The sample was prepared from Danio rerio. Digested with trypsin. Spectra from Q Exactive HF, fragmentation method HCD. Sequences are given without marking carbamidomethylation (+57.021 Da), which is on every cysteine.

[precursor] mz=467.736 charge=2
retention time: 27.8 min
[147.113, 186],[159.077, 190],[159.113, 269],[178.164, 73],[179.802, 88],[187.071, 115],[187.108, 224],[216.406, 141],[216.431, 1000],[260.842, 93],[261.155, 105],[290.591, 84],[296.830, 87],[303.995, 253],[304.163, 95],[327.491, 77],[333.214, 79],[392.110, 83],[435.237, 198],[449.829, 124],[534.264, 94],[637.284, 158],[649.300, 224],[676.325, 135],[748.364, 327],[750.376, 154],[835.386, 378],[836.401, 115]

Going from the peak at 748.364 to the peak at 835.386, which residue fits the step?
Delta = 87.022; match: serine (S) (residue mass 87.032).

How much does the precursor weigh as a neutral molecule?
933.457 Da, the result of (m/z minus 1.00728) times 2.

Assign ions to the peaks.
147.11 y1+ +K; 261.16 y2+ +N; 534.26 y4+ +CI; 649.30 y5+ +D; 748.36 y6+ +V; 835.39 y7+ +S; 187.11 b2+ +VS; 159.11 a2+

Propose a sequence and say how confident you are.
VSVDCINK
Probability correct: 99%
Also possible: none

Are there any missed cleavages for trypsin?
No.

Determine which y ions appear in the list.
y1, y2, y4, y5, y6 and y7.

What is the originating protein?
Si:dkey-30j16.3 (synpra, E7FGY3), residues 47 to 54.

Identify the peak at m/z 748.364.
Peak at m/z 748.364, assigned y6+: the last 6 residues (VDCINK), charge 1+.